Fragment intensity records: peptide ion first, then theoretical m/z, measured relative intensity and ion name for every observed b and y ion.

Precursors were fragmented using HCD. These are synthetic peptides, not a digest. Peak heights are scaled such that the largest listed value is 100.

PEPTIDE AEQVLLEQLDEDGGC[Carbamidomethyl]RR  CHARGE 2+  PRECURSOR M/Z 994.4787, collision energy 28
  m/z: 175.119, height: 18, ann: y1+
  m/z: 329.146, height: 32, ann: b3+
  m/z: 428.214, height: 28, ann: b4+
  m/z: 541.298, height: 25, ann: b5+
  m/z: 603.270, height: 17, ann: y10++
  m/z: 605.294, height: 100, ann: y5+
  m/z: 654.382, height: 26, ann: b6+
  m/z: 720.321, height: 8, ann: y6+
  m/z: 724.333, height: 10, ann: y12++
  m/z: 780.875, height: 10, ann: y13++
  m/z: 783.425, height: 21, ann: b7+
  m/z: 830.410, height: 7, ann: y14++
  m/z: 849.363, height: 53, ann: y7+
  m/z: 894.439, height: 41, ann: y15++
  m/z: 911.483, height: 11, ann: b8+
  m/z: 964.390, height: 6, ann: y8+
  m/z: 1024.567, height: 13, ann: b9+
  m/z: 1139.594, height: 16, ann: b10+
  m/z: 1205.533, height: 5, ann: y10+
  m/z: 1268.637, height: 6, ann: b11+
  m/z: 1383.664, height: 16, ann: b12+

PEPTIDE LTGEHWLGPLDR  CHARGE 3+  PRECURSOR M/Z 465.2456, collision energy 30
  m/z: 175.119, height: 26, ann: y1+
  m/z: 215.139, height: 15, ann: b2+
  m/z: 250.645, height: 9, ann: y4++
  m/z: 290.146, height: 5, ann: y2+
  m/z: 403.230, height: 8, ann: y3+
  m/z: 497.267, height: 42, ann: y8++
  m/z: 500.283, height: 23, ann: y4+
  m/z: 538.262, height: 5, ann: b5+
  m/z: 552.795, height: 4, ann: b10++
  m/z: 557.304, height: 100, ann: y5+
  m/z: 561.788, height: 2, ann: y9++
  m/z: 590.299, height: 42, ann: y10++
  m/z: 640.823, height: 92, ann: y11++
  m/z: 670.388, height: 64, ann: y6+
  m/z: 724.341, height: 15, ann: b6+
  m/z: 856.468, height: 57, ann: y7+
  m/z: 894.447, height: 1, ann: b8+
  m/z: 993.526, height: 5, ann: y8+

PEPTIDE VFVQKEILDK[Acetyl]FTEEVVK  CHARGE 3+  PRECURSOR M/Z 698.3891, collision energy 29
  m/z: 147.113, height: 37, ann: y1+
  m/z: 246.181, height: 21, ann: y2+
  m/z: 247.144, height: 89, ann: b2+
  m/z: 345.250, height: 12, ann: y3+
  m/z: 346.213, height: 16, ann: b3+
  m/z: 426.229, height: 3, ann: y7++
  m/z: 474.292, height: 20, ann: y4+
  m/z: 511.282, height: 12, ann: y8++
  m/z: 603.335, height: 22, ann: y5+
  m/z: 625.337, height: 5, ann: y10++
  m/z: 704.383, height: 87, ann: y6+
  m/z: 731.409, height: 24, ann: b6+
  m/z: 810.448, height: 37, ann: y13++
  m/z: 844.493, height: 36, ann: b7+
  m/z: 851.451, height: 100, ann: y7+
  m/z: 874.477, height: 21, ann: y14++
  m/z: 924.012, height: 75, ann: y15++
  m/z: 957.577, height: 13, ann: b8+
  m/z: 997.546, height: 31, ann: y16++
  m/z: 1021.556, height: 29, ann: y8+
  m/z: 1072.604, height: 12, ann: b9+
  m/z: 1136.583, height: 47, ann: y9+
  m/z: 1249.667, height: 26, ann: y10+
  m/z: 1362.751, height: 13, ann: y11+
  m/z: 1491.794, height: 11, ann: y12+

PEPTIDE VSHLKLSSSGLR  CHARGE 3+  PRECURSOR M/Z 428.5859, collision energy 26
  m/z: 175.119, height: 15, ann: y1+
  m/z: 187.108, height: 19, ann: b2+
  m/z: 216.632, height: 2, ann: y4++
  m/z: 260.148, height: 3, ann: y5++
  m/z: 283.176, height: 2, ann: b5++
  m/z: 288.203, height: 3, ann: y2+
  m/z: 303.664, height: 2, ann: y6++
  m/z: 324.167, height: 24, ann: b3+
  m/z: 339.719, height: 12, ann: b6++
  m/z: 345.224, height: 25, ann: y3+
  m/z: 383.235, height: 8, ann: b7++
  m/z: 424.253, height: 17, ann: y8++
  m/z: 426.751, height: 3, ann: b8++
  m/z: 432.257, height: 54, ann: y4+
  m/z: 437.251, height: 12, ann: b4+
  m/z: 480.795, height: 44, ann: y9++
  m/z: 519.289, height: 61, ann: y5+
  m/z: 549.325, height: 83, ann: y10++
  m/z: 592.841, height: 100, ann: y11++
  m/z: 606.321, height: 80, ann: y6+
  m/z: 678.430, height: 3, ann: b6+
  m/z: 719.405, height: 47, ann: y7+
  m/z: 847.500, height: 36, ann: y8+
  m/z: 960.584, height: 15, ann: y9+

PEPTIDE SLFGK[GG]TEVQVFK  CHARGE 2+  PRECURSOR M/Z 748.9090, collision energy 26
  m/z: 147.113, height: 8, ann: y1+
  m/z: 201.123, height: 14, ann: b2+
  m/z: 294.181, height: 14, ann: y2+
  m/z: 348.192, height: 4, ann: b3+
  m/z: 393.250, height: 5, ann: y3+
  m/z: 521.308, height: 8, ann: y4+
  m/z: 546.806, height: 6, ann: y8++
  m/z: 575.317, height: 13, ann: y9++
  m/z: 620.377, height: 5, ann: y5+
  m/z: 647.351, height: 11, ann: b5+
  m/z: 648.851, height: 62, ann: y10++
  m/z: 705.393, height: 3, ann: y11++
  m/z: 748.399, height: 100, ann: b6+
  m/z: 850.467, height: 28, ann: y7+
  m/z: 976.510, height: 6, ann: b8+
  m/z: 1092.605, height: 8, ann: y8+
  m/z: 1104.568, height: 3, ann: b9+
  m/z: 1149.626, height: 25, ann: y9+
  m/z: 1203.637, height: 8, ann: b10+
  m/z: 1296.695, height: 8, ann: y10+
  m/z: 1350.705, height: 4, ann: b11+

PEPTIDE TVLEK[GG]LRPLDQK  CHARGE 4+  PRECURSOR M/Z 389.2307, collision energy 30
  m/z: 147.113, height: 39, ann: y1+
  m/z: 201.123, height: 72, ann: b2+
  m/z: 275.171, height: 99, ann: y2+
  m/z: 300.671, height: 3, ann: y5++
  m/z: 314.207, height: 2, ann: b3+
  m/z: 378.722, height: 11, ann: y6++
  m/z: 390.198, height: 16, ann: y3+
  m/z: 427.250, height: 4, ann: b10+++
  m/z: 435.264, height: 43, ann: y7++
  m/z: 451.933, height: 15, ann: y10+++
  m/z: 503.282, height: 4, ann: y4+
  m/z: 556.333, height: 58, ann: y8++
  m/z: 600.335, height: 35, ann: y5+
  m/z: 620.854, height: 100, ann: y9++
  m/z: 677.396, height: 16, ann: y10++
  m/z: 756.436, height: 10, ann: y6+
  m/z: 869.520, height: 15, ann: y7+

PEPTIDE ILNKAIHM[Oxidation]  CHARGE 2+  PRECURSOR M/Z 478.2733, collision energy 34
  m/z: 166.053, height: 41, ann: y1+
  m/z: 227.175, height: 42, ann: b2+
  m/z: 303.112, height: 100, ann: y2+
  m/z: 308.168, height: 5, ann: y5++
  m/z: 341.218, height: 11, ann: b3+
  m/z: 365.189, height: 25, ann: y6++
  m/z: 416.196, height: 29, ann: y3+
  m/z: 421.731, height: 41, ann: y7++
  m/z: 469.313, height: 5, ann: b4+
  m/z: 487.233, height: 47, ann: y4+
  m/z: 540.350, height: 22, ann: b5+
  m/z: 615.328, height: 35, ann: y5+
  m/z: 653.434, height: 9, ann: b6+
  m/z: 729.371, height: 86, ann: y6+
  m/z: 790.493, height: 5, ann: b7+
  m/z: 842.455, height: 35, ann: y7+

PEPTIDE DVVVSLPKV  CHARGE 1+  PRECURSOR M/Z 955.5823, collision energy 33
  m/z: 215.103, height: 41, ann: b2+
  m/z: 246.181, height: 18, ann: y2+
  m/z: 314.171, height: 76, ann: b3+
  m/z: 343.234, height: 100, ann: y3+
  m/z: 413.239, height: 27, ann: b4+
  m/z: 456.318, height: 14, ann: y4+
  m/z: 500.271, height: 24, ann: b5+
  m/z: 543.350, height: 14, ann: y5+
  m/z: 613.356, height: 2, ann: b6+
  m/z: 642.419, height: 6, ann: y6+
  m/z: 741.487, height: 2, ann: y7+
  m/z: 840.555, height: 1, ann: y8+

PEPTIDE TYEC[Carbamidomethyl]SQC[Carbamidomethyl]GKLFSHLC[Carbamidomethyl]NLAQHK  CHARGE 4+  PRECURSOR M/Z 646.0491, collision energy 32
  m/z: 147.113, height: 48, ann: y1+
  m/z: 265.118, height: 100, ann: b2+
  m/z: 284.172, height: 75, ann: y2+
  m/z: 394.161, height: 11, ann: b3+
  m/z: 412.230, height: 9, ann: y3+
  m/z: 435.716, height: 7, ann: y7++
  m/z: 483.267, height: 18, ann: y4+
  m/z: 492.258, height: 11, ann: y8++
  m/z: 551.628, height: 14, ann: y14+++
  m/z: 560.788, height: 20, ann: y9++
  m/z: 604.304, height: 20, ann: y10++
  m/z: 676.668, height: 27, ann: y17+++
  m/z: 677.838, height: 20, ann: y11++
  m/z: 710.394, height: 16, ann: y6+
  m/z: 730.012, height: 59, ann: y18+++
  m/z: 734.380, height: 41, ann: y12++
  m/z: 773.026, height: 86, ann: y19+++
  m/z: 798.427, height: 9, ann: y13++
  m/z: 826.938, height: 52, ann: y14++
  m/z: 870.425, height: 43, ann: y7+
  m/z: 906.953, height: 34, ann: y15++
  m/z: 970.983, height: 9, ann: y16++
  m/z: 983.509, height: 30, ann: y8+
  m/z: 1014.499, height: 27, ann: y17++
  m/z: 1094.514, height: 9, ann: y18++
  m/z: 1207.600, height: 16, ann: y10+

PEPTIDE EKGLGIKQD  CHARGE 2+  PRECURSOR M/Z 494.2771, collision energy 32
  m/z: 134.045, height: 13, ann: y1+
  m/z: 258.145, height: 14, ann: b2+
  m/z: 262.103, height: 39, ann: y2+
  m/z: 315.166, height: 17, ann: b3+
  m/z: 390.198, height: 86, ann: y3+
  m/z: 427.758, height: 12, ann: b8++
  m/z: 428.250, height: 13, ann: b4+
  m/z: 429.756, height: 42, ann: y8++
  m/z: 485.272, height: 83, ann: b5+
  m/z: 503.282, height: 14, ann: y4+
  m/z: 560.304, height: 58, ann: y5+
  m/z: 598.356, height: 14, ann: b6+
  m/z: 673.388, height: 14, ann: y6+
  m/z: 726.451, height: 16, ann: b7+
  m/z: 730.409, height: 100, ann: y7+
  m/z: 858.504, height: 4, ann: y8+

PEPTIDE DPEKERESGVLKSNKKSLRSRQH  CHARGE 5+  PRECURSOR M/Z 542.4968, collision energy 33
  m/z: 156.077, height: 100, ann: y1+
  m/z: 213.087, height: 23, ann: b2+
  m/z: 342.130, height: 15, ann: b3+
  m/z: 418.578, height: 8, ann: y10+++
  m/z: 442.246, height: 27, ann: y7++
  m/z: 447.588, height: 62, ann: y11+++
  m/z: 456.909, height: 4, ann: b12+++
  m/z: 490.287, height: 15, ann: y12+++
  m/z: 506.294, height: 46, ann: y8++
  m/z: 527.981, height: 19, ann: y13+++
  m/z: 564.270, height: 15, ann: b10++
  m/z: 570.341, height: 23, ann: y9++
  m/z: 580.011, height: 15, ann: y15+++
  m/z: 609.022, height: 19, ann: y16+++
  m/z: 627.363, height: 46, ann: y10++
  m/z: 670.879, height: 96, ann: y11++
  m/z: 684.859, height: 8, ann: b12++
  m/z: 734.926, height: 23, ann: y12++
  m/z: 791.468, height: 8, ann: y13++

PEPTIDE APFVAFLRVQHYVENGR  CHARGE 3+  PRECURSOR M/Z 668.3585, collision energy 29
  m/z: 169.097, height: 20, ann: b2+
  m/z: 175.119, height: 9, ann: y1+
  m/z: 232.140, height: 4, ann: y2+
  m/z: 316.166, height: 19, ann: b3+
  m/z: 346.183, height: 3, ann: y3+
  m/z: 369.182, height: 1, ann: y6++
  m/z: 415.234, height: 11, ann: b4+
  m/z: 475.226, height: 3, ann: y4+
  m/z: 486.271, height: 3, ann: b5+
  m/z: 574.294, height: 7, ann: y5+
  m/z: 629.326, height: 13, ann: y10++
  m/z: 633.340, height: 4, ann: b6+
  m/z: 633.859, height: 3, ann: b11++
  m/z: 685.868, height: 10, ann: y11++
  m/z: 737.358, height: 10, ann: y6+
  m/z: 759.402, height: 31, ann: y12++
  m/z: 794.921, height: 100, ann: y13++
  m/z: 844.455, height: 57, ann: y14++
  m/z: 874.417, height: 6, ann: y7+
  m/z: 917.989, height: 63, ann: y15++
  m/z: 966.516, height: 4, ann: y16++
  m/z: 1101.544, height: 3, ann: y9+
  m/z: 1129.652, height: 3, ann: b10+

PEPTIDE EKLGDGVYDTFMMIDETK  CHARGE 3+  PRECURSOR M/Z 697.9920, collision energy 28
  m/z: 147.113, height: 6, ann: y1+
  m/z: 248.160, height: 15, ann: y2+
  m/z: 258.145, height: 4, ann: b2+
  m/z: 368.681, height: 5, ann: y6++
  m/z: 371.229, height: 4, ann: b3+
  m/z: 377.203, height: 8, ann: y3+
  m/z: 434.201, height: 7, ann: y7++
  m/z: 489.232, height: 1, ann: b9++
  m/z: 492.230, height: 32, ann: y4+
  m/z: 507.735, height: 4, ann: y8++
  m/z: 539.756, height: 7, ann: b10++
  m/z: 543.277, height: 4, ann: b5+
  m/z: 600.299, height: 5, ann: b6+
  m/z: 605.314, height: 57, ann: y5+
  m/z: 613.290, height: 3, ann: b11++
  m/z: 699.367, height: 15, ann: b7+
  m/z: 736.355, height: 96, ann: y6+
  m/z: 862.430, height: 7, ann: b8+
  m/z: 867.395, height: 100, ann: y7+
  m/z: 977.457, height: 13, ann: b9+
  m/z: 1014.463, height: 33, ann: y8+
  m/z: 1078.505, height: 15, ann: b10+
  m/z: 1115.511, height: 10, ann: y9+
  m/z: 1225.573, height: 12, ann: b11+
  m/z: 1230.538, height: 10, ann: y10+
  m/z: 1356.614, height: 5, ann: b12+
  m/z: 1393.601, height: 1, ann: y11+

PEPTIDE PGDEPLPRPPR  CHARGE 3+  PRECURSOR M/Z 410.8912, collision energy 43
  m/z: 155.081, height: 15, ann: b2+
  m/z: 175.119, height: 86, ann: y1+
  m/z: 270.108, height: 33, ann: b3+
  m/z: 272.172, height: 15, ann: y2+
  m/z: 311.693, height: 36, ann: y5++
  m/z: 368.235, height: 11, ann: y6++
  m/z: 369.224, height: 100, ann: y3+
  m/z: 399.151, height: 22, ann: b4+
  m/z: 416.761, height: 62, ann: y7++
  m/z: 481.283, height: 16, ann: y8++
  m/z: 567.307, height: 5, ann: y10++
  m/z: 622.378, height: 21, ann: y5+
  m/z: 735.462, height: 4, ann: y6+
  m/z: 832.515, height: 5, ann: y7+